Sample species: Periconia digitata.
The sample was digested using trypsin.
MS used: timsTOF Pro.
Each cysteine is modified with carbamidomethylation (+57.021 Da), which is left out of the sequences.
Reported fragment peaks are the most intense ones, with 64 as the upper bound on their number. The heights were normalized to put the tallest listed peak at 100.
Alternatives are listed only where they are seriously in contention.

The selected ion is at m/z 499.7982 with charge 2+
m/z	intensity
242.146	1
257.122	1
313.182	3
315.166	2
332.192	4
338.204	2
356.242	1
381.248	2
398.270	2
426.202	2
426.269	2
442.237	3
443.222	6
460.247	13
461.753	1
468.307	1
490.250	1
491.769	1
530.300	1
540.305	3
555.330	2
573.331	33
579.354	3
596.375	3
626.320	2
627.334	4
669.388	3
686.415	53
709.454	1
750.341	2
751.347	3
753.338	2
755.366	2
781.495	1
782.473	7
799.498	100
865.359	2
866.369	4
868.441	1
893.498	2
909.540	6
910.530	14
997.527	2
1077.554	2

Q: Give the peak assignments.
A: int(QL) at 242.15, int(QQ) at 257.12, b3 at 313.18, y3-NH3 at 315.17, y3 at 332.19, a4 at 398.27, b4 at 426.27, y4-H2O at 442.24, y4-NH3 at 443.22, y4 at 460.25, y5 at 573.33, y6-NH3 at 669.39, y6 at 686.42, y7-NH3 at 782.47, y7 at 799.50, y8-NH3 at 910.53

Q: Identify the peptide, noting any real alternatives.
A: AQLLLQQGK
Reliability: high, 99%
Alternatives: none in contention